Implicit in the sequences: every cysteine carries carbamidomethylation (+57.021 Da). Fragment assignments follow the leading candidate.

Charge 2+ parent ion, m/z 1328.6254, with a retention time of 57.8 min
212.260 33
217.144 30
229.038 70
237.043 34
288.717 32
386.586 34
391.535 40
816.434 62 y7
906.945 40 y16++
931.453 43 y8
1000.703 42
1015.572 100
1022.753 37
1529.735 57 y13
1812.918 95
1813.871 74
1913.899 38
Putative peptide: ELQAEGSEPSVNQDQLDNQATVQR - 60%

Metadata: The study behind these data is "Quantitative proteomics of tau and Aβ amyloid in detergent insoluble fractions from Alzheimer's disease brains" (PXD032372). Sample organism: Homo sapiens. Digestion: trypsin. Data were collected with HCD fragmentation on Orbitrap Eclipse.